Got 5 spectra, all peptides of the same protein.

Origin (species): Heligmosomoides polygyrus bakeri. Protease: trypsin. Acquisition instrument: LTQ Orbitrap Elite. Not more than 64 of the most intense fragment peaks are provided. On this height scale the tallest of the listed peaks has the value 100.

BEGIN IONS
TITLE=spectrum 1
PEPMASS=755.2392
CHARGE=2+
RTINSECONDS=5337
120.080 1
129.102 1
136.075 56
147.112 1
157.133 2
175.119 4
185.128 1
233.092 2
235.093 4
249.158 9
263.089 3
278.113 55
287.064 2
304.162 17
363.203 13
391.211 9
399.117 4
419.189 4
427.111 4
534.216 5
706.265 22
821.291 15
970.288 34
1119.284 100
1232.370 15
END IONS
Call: GGYIC(mmts)C(mmts)DGDDDER
Estimated confidence: 99%
Peak annotations:
* 136.075 = imm Y
* 175.119 = y1
* 235.093 = IC(mmts)-CO internal
* 263.089 = IC(mmts) internal
* 278.113 = b3
* 304.162 = y2
* 419.189 = y3
* 534.216 = y4
* 706.265 = y6
* 821.291 = y7
* 970.288 = y8
* 1119.284 = y9
* 1232.370 = y10

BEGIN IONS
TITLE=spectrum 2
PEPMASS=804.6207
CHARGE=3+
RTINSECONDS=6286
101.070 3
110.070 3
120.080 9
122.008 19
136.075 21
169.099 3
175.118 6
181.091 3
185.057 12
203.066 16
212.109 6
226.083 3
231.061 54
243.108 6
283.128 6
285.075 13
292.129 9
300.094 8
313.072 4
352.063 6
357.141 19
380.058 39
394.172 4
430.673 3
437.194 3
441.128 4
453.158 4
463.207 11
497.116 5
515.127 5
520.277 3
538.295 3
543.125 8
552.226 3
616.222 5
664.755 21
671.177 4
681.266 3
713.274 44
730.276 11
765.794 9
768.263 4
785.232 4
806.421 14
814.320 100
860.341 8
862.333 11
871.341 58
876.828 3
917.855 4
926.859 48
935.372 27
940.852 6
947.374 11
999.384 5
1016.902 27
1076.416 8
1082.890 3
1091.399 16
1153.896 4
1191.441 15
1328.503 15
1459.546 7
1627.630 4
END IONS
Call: DDC(mmts)YQNPAMHDESFPYC(mmts)ER
Estimated confidence: 99%
Peak annotations:
* 101.070 = imm Q
* 110.070 = imm H
* 120.080 = imm F
* 136.075 = imm Y
* 175.118 = y1
* 203.066 = a2
* 231.061 = b2
* 243.108 = QN internal
* 292.129 = YQ internal
* 352.063 = a3
* 357.141 = y5 2+
* 380.058 = b3
* 430.673 = y6 2+
* 437.194 = PAMH internal
* 441.128 = C(mmts)YQ internal
* 453.158 = y3
* 515.127 = a4
* 543.125 = b4
* 552.226 = PAMHD internal
* 616.222 = y4
* 664.755 = y10 2+
* 671.177 = b5
* 681.266 = PAMHDE internal
* 713.274 = y5
* 730.276 = y11 2+
* 765.794 = y12 2+
* 814.320 = y13 2+
* 860.341 = y6
* 862.333 = y14-H2O 2+
* 871.341 = y14 2+
* 926.859 = y15-NH3 2+
* 935.372 = y15 2+
* 947.374 = y7
* 1016.902 = y16 2+
* 1076.416 = y8
* 1082.890 = y17-NH3 2+
* 1091.399 = y17 2+
* 1191.441 = y9
* 1328.503 = y10
* 1459.546 = y11
* 1627.630 = y13

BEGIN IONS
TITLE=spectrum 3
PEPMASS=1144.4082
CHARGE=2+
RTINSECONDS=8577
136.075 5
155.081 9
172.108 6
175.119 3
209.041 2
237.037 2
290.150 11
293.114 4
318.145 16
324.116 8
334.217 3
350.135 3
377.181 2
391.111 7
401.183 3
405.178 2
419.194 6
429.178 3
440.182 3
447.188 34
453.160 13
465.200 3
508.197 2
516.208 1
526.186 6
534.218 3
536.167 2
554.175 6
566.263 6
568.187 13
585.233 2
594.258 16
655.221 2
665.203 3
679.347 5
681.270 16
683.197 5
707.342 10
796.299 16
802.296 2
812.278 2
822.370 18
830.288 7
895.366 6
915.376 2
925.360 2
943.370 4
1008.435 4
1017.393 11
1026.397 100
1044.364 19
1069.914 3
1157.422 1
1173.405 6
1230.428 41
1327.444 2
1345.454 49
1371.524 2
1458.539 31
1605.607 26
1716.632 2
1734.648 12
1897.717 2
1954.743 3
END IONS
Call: C(mmts)SPGYEFLDGEC(mmts)VDIDEC(mmts)R
Estimated confidence: 99%
Peak annotations:
* 136.075 = imm Y
* 155.081 = PG internal
* 175.119 = y1
* 209.041 = a2
* 237.037 = b2
* 293.114 = YE internal
* 318.145 = PGY internal
* 324.116 = y2
* 350.135 = GYE internal
* 391.111 = b4
* 405.178 = SPGY internal
* 440.182 = YEF internal
* 447.188 = PGYE internal
* 453.160 = y3
* 536.167 = b5-H2O
* 554.175 = b5
* 568.187 = y4
* 594.258 = PGYEF internal
* 665.203 = b6-H2O
* 681.270 = y5
* 707.342 = PGYEFL internal
* 796.299 = y6
* 802.296 = a7
* 812.278 = b7-H2O
* 830.288 = b7
* 895.366 = y7
* 915.376 = a8
* 925.360 = b8-H2O
* 943.370 = b8
* 1017.393 = y17-H2O 2+
* 1026.397 = y17 2+
* 1044.364 = y8
* 1069.914 = y18 2+
* 1173.405 = y9
* 1230.428 = y10
* 1327.444 = y11-H2O
* 1345.454 = y11
* 1458.539 = y12
* 1605.607 = y13
* 1716.632 = y14-H2O
* 1734.648 = y14
* 1897.717 = y15
* 1954.743 = y16

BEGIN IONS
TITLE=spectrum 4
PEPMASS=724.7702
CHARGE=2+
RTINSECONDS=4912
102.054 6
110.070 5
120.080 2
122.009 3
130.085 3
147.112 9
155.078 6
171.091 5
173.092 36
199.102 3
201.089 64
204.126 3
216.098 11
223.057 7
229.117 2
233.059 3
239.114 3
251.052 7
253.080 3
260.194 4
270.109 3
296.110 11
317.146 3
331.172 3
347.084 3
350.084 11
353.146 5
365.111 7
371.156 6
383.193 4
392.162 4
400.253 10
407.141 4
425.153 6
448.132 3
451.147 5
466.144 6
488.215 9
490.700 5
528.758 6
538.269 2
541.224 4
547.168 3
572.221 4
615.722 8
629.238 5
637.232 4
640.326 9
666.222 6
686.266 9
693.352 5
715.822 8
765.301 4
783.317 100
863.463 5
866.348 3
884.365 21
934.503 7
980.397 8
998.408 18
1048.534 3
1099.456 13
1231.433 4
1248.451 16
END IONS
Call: AEC(mmts)TNTPGGFEC(mmts)K
Estimated confidence: 99%
Peak annotations:
* 102.054 = imm E
* 120.080 = imm F
* 130.085 = y1-NH3
* 147.112 = y1
* 173.092 = a2
* 201.089 = b2
* 216.098 = TN internal
* 223.057 = C(mmts)T-CO internal
* 251.052 = C(mmts)T internal
* 296.110 = y2
* 317.146 = TNT internal
* 350.084 = b3
* 392.162 = y7 2+
* 407.141 = y3-H2O
* 425.153 = y3
* 466.144 = C(mmts)TNT internal
* 488.215 = PGGFE internal
* 490.700 = y9-H2O 2+
* 541.224 = y10-H2O 2+
* 547.168 = b5-H2O
* 572.221 = y4
* 615.722 = y11-H2O 2+
* 629.238 = y5
* 666.222 = b6
* 686.266 = y6
* 765.301 = y7-H2O
* 783.317 = y7
* 866.348 = y8-H2O
* 884.365 = y8
* 980.397 = y9-H2O
* 998.408 = y9
* 1099.456 = y10
* 1231.433 = y11-NH3
* 1248.451 = y11

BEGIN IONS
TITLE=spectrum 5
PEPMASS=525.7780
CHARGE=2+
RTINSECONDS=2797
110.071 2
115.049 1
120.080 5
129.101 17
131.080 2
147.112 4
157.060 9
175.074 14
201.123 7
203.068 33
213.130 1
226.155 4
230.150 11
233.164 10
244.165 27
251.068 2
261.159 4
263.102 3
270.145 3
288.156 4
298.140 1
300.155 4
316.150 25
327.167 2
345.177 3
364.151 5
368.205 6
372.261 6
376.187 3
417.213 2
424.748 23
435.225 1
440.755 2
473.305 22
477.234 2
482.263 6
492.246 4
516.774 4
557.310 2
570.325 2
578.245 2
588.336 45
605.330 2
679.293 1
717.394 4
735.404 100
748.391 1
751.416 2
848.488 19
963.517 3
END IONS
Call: SDIFDTKPK
Estimated confidence: 99%
Peak annotations:
* 120.080 = imm F
* 129.101 = y1-H2O
* 147.112 = y1
* 175.074 = a2
* 203.068 = b2
* 226.155 = y2-H2O
* 230.150 = TK internal
* 233.164 = IF-CO internal
* 244.165 = y2
* 261.159 = IF internal
* 263.102 = FD internal
* 288.156 = a3
* 298.140 = b3-H2O
* 316.150 = b3
* 327.167 = DTK-H2O internal
* 345.177 = DTK internal
* 364.151 = FDT internal
* 368.205 = y6 2+
* 372.261 = y3
* 376.187 = DIF internal
* 424.748 = y7 2+
* 473.305 = y4
* 477.234 = IFDT internal
* 482.263 = y8 2+
* 492.246 = FDTK internal
* 516.774 = precursor-H2O 2+
* 570.325 = y5-H2O
* 578.245 = b5
* 588.336 = y5
* 679.293 = b6
* 717.394 = y6-H2O
* 735.404 = y6
* 848.488 = y7
* 963.517 = y8

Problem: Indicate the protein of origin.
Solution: EGF-like domain-containing protein (HPBE_LOCUS13055, A0A3P7Z4N2).

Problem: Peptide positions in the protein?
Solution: DDCYQNPAMHDESFPYCER (73-91), CSPGYEFLDGECVDIDECR (239-257), AECTNTPGGFECK (266-278), GGYICCDGDDDER (355-367), SDIFDTKPK (851-859).

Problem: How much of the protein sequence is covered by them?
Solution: 5% (73 of 1462 residues).